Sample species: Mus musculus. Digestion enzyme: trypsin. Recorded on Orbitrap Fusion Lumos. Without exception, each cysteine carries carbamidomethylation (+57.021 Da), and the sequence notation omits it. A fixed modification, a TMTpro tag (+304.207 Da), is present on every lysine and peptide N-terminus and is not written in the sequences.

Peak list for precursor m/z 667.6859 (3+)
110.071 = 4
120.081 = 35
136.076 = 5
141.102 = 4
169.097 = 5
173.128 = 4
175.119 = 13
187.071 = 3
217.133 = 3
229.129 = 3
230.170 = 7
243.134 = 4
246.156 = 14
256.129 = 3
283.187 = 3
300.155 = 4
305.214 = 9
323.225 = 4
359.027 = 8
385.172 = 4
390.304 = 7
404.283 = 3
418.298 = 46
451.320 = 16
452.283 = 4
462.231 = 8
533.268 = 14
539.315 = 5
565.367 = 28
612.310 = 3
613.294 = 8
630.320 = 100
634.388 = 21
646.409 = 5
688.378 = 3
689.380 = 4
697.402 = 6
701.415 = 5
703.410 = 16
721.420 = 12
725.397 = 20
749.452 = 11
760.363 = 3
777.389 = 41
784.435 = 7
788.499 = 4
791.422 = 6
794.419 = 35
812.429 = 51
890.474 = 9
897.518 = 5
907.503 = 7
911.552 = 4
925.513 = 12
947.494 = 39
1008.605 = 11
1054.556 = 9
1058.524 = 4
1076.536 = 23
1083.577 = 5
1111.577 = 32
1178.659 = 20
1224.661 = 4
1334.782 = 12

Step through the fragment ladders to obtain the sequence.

The precursor sits at m/z 667.6859 with charge 3+, so the neutral mass is 2000.036 Da.

y series (read from the C-terminus; start 19.018, water plus a proton):
y1 175.119: +156.101 = R
y2 246.156: +71.037 = A
y4 462.231: +216.075 = maybe D + T, or E + S; order not shown
y5 533.268: +71.037 = A
y6 630.320: +97.052 = P
y7 777.389: +147.069 = F
y8 890.474: +113.085 = L/I
y9 947.494: +57.020 = G
y10 1076.536: +129.042 = E
Remainder from the last y ion to MH+: 924.51 = a gap of unknown composition

b ions read from the N-terminal end; the starting point is a proton (1.007):
b1 418.298: +417.291 = L/I with the terminal +304.21
b2 565.367: +147.069 = F
b3 725.397: +160.030 = C(+57.02)
b4 812.429: +87.032 = S
b5 925.513: +113.084 = L/I
b6 1054.556: +129.043 = E
b7 1111.577: +57.021 = G
b8 1224.661: +113.084 = L/I

What the steps support is LFCSLEGLFPA(216.075 Da)AR; they leave the rest open. Read L as L or I.

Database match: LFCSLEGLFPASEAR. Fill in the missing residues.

Gap 216.075 -> SE (216.075)
Whole peptide: calculated 2000.036 Da, measured 2000.036.

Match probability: 99%
Peak labels: immonium F (120.081); internal PA-CO (141.102); internal PA (169.097); y1 (175.119); internal EG (187.071); y2-NH3 (229.129); internal LE (243.134); y2 (246.156); internal PAS (256.129); internal LEG (300.155); cleaved tag (305.214); internal PASE (385.172); a1 (390.304); b1 (418.298); y4 (462.231); y5 (533.268); b2 (565.367); y6-H2O (612.310); y6-NH3 (613.294); y6 (630.320); a3 (697.402); b3 (725.397); y7-NH3 (760.363); y7 (777.389); a4 (784.435); b4-H2O (794.419); b4 (812.429); y8 (890.474); a5 (897.518); b5-H2O (907.503); b5 (925.513); y9 (947.494); b6 (1054.556); y10-H2O (1058.524); y10 (1076.536); a7 (1083.577); b7 (1111.577); b8 (1224.661)